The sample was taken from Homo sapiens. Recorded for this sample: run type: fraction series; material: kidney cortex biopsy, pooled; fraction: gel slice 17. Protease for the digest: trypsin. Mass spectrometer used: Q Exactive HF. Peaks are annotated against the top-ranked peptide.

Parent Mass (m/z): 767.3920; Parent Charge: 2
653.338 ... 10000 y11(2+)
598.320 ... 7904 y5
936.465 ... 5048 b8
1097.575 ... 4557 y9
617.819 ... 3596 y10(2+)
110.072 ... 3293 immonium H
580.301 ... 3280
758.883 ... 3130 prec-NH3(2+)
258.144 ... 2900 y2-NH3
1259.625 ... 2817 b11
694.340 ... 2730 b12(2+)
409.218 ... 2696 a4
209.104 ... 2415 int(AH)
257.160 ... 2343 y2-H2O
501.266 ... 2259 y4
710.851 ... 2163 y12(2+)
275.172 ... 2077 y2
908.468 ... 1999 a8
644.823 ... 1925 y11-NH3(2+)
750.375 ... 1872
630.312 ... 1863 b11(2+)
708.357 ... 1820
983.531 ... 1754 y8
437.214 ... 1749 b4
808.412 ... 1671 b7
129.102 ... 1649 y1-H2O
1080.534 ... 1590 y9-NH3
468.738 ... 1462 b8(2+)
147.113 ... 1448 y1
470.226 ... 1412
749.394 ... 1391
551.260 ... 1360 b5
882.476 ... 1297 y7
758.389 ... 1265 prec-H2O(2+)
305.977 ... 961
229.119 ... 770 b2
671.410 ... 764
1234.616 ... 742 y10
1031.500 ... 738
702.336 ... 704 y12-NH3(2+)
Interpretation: IDAHNTRQPPEQK
Probability correct: 99%
PTMs: none
Theoretical neutral mass: 1532.7696 Da
Precursor mass error: -0.1 ppm
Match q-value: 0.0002
Precursor neutral mass: 1532.769 Da
Order not shown by the fragments: P10-E11